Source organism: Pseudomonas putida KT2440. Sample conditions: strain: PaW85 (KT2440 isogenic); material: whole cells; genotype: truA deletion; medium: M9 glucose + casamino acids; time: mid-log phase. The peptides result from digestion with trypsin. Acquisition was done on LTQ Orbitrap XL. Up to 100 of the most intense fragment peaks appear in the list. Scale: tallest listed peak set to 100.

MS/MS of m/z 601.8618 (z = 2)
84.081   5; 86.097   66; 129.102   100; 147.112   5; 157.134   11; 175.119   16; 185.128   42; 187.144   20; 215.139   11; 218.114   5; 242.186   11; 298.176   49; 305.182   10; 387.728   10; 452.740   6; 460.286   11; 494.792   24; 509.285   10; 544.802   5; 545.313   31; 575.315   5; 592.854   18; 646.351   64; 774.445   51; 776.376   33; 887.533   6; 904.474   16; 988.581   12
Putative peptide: LTTLKADTLAR
Certainty: 90%
Modified residues: none | Molecular formula: C52H95N15O17 | Calculated monoisotopic mass: 1201.7030 Da | Protein match: Dual-action ribosomal maturation protein DarP (darP, Q88PA9) | Species: Pseudomonas putida | Precursor neutral mass: 1201.709 Da
Annotation:
84.08  imm. K-NH3
86.10  imm. L/I
157.13  int LA-CO
175.12  y1
185.13  int LA
187.14  a2
215.14  b2
242.19  int LK
298.18  b3-H2O
387.73  y7++
460.29  y4
494.79  y9++
545.31  y10++
575.32  y5
592.85  prec-H2O++
646.35  y6
774.45  y7
887.53  y8
988.58  y9